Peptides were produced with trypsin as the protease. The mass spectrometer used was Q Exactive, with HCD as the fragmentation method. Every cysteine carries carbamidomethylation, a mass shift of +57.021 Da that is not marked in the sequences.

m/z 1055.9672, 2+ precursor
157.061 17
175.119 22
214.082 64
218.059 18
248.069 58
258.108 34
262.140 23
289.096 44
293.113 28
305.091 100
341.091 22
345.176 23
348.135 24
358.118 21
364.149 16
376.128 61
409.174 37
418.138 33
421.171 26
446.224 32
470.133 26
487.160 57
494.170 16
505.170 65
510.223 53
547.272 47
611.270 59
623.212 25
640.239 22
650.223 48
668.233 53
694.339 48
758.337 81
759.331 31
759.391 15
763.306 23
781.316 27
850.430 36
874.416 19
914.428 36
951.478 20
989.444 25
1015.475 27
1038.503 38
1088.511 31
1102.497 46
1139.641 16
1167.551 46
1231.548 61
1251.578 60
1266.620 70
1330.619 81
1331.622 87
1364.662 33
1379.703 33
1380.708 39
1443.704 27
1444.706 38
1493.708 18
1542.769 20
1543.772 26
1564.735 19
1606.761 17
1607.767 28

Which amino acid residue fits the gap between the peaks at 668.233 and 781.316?
Between the peaks lies a gap of 113.083, matching leucine or isoleucine (L/I), for which the residue mass is 113.084.

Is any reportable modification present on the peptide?
Yes, the peptide is modified: oxidation on M17.

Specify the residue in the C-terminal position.
The residue is lysine (K).

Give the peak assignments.
262.140 y2 +DK
409.174 y3 +M[Oxidation]
510.223 y4 +T
611.270 y5 +T
758.337 y6 +F
914.428 y8 +GV
1015.475 y9 +T
1102.497 y10 +S
1231.548 y11 +E
1330.619 y12 +V
1443.704 y13 +I
1606.761 y14 +Y
248.069 b2 +SC
305.091 b3 +G
376.128 b4 +A
505.170 b5 +E
668.233 b6 +Y
781.316 b7 +I
345.176 y3-CH4SO
446.224 y4-CH4SO
547.272 y5-CH4SO
694.339 y6-CH4SO
850.430 y8-CH4SO
951.478 y9-CH4SO
1038.503 y10-CH4SO
1167.551 y11-CH4SO
1266.620 y12-CH4SO
1379.703 y13-CH4SO
1542.769 y14-CH4SO
358.118 b4-H2O
487.160 b5-H2O
650.223 b6-H2O
763.306 b7-H2O
348.135 a4
640.239 a6
218.059 int. CG
258.108 int. GAE
289.096 int. CGA
293.113 int. EY
364.149 int. AEY
418.138 int. CGAE
421.171 int. GAEY
1331.622 y12 13C
1380.708 y13-CH4SO 13C
1444.706 y13 13C
1543.772 y14-CH4SO 13C
1607.767 y14 13C

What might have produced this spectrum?
1) SCGAEYIVESTGVFTTM[Oxidation]DK	very high

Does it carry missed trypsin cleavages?
There are none.